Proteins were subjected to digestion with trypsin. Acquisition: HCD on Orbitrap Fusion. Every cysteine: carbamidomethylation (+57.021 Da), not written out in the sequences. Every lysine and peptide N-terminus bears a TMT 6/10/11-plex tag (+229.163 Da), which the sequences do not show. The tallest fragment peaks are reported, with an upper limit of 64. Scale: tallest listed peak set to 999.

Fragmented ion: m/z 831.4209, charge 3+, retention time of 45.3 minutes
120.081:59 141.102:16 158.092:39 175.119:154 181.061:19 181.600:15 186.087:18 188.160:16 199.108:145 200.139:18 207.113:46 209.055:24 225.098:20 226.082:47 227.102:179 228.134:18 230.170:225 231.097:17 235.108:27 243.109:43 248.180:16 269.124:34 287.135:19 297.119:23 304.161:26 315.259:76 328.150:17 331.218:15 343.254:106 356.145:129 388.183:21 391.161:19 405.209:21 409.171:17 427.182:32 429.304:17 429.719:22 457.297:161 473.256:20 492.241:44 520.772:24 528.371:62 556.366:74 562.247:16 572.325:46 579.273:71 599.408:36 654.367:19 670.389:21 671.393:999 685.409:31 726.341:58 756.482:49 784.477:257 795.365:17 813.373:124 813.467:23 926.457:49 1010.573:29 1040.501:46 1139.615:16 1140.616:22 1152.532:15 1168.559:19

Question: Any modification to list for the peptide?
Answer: No, there is none to report.

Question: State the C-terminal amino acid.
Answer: The residue is arginine (R).

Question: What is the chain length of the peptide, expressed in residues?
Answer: 20 residues in total.

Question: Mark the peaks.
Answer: 175.119 -> y1 +R, 304.161 -> y2 +E, 405.209 -> y3 +T, 492.241 -> y4 +S, 579.273 -> y5 +S, 726.341 -> y6 +F, 813.373 -> y7 +S, 926.457 -> y8 +L, 1040.501 -> y9 +N, 1168.559 -> y10 +Q, 343.254 -> b1 +I, 457.297 -> b2 +N, 556.366 -> b3 +V, 671.393 -> b4 +D, 784.477 -> b5 +I, 1010.573 -> b7 +PE, 1139.615 -> b8 +E, 158.092 -> y1-NH3, 287.135 -> y2-NH3, 388.183 -> y3-NH3, 562.247 -> y5-NH3, 795.365 -> y7-H2O, 654.367 -> b4-NH3, 315.259 -> a1, 429.304 -> a2, 528.371 -> a3, 756.482 -> a5, 186.087 -> int(AN), 199.108 -> int(PE-CO), 200.139 -> int(NL-CO), 207.113 -> int(SF-CO), 227.102 -> int(PE), 228.134 -> int(NL), 231.097 -> int(TE), 235.108 -> int(SF), 243.109 -> int(NQ), 356.145 -> int(PEE), 409.171 -> int(SFSS), 427.182 -> int(PEEA), 120.081 -> imm(F), 230.170 -> tag ion, 1140.616 -> b8 M+1

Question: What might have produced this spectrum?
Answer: INVDIPEEANQNLSFSSTER (confidence 0.99)